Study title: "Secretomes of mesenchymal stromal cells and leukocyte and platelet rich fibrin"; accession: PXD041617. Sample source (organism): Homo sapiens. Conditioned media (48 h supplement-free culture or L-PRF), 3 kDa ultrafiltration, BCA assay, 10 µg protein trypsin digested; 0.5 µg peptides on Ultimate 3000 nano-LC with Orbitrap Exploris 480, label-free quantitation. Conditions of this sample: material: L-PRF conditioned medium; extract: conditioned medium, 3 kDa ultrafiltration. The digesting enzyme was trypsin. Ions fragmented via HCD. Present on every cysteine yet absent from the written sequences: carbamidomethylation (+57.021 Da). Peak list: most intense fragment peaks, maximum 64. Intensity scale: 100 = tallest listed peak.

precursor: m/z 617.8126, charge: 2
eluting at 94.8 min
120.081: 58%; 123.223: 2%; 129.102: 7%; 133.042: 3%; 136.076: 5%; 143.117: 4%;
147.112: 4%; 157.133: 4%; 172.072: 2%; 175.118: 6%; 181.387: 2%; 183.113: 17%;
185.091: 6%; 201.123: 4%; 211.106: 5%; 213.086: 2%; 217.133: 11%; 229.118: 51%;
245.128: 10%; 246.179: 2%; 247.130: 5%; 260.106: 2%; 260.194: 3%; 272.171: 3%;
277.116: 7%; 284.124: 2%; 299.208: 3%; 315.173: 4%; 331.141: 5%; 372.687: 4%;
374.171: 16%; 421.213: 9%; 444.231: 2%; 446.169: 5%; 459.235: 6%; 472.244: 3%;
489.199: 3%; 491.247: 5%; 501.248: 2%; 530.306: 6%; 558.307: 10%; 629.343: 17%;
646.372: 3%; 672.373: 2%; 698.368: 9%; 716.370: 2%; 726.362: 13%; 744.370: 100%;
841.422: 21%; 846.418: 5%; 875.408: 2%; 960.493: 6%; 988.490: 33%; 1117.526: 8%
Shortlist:
#1 KGICVADPFEV (prob. 0.99)
Modified residues: only the fixed ones
Elemental formula: C55H87N13O17S
Calculated monoisotopic mass: 1233.6064 Da
Precursor mass error: +3.5 ppm
Cleavages seen: 8 of 10
Measured neutral mass: 1233.611 Da
Stretches of unproven order: K1-I3
Annotation:
* 247.13 = y2
* 491.25 = y4
* 299.21 = b3
* 459.24 = b4
* 558.31 = b5
* 629.34 = b6
* 315.17 = b6 2+
* 744.37 = b7
* 372.69 = b7 2+
* 841.42 = b8
* 421.21 = b8 2+
* 988.49 = b9
* 1117.53 = b10
* 229.12 = y2-H2O
* 726.36 = b7-H2O
* 716.37 = a7
* 960.49 = a9
* 185.09 = int(DP-CO)
* 213.09 = int(DP)
* 217.13 = int(PF-CO)
* 245.13 = int(PF)
* 260.11 = int(CV)
* 277.12 = int(FE)
* 284.12 = int(ADP)
* 331.14 = int(GIC)
* 374.17 = int(PFE)
* 446.17 = int(CVAD)
* 489.20 = int(DPFE)
* 120.08 = imm(F)
* 133.04 = imm(C(cam))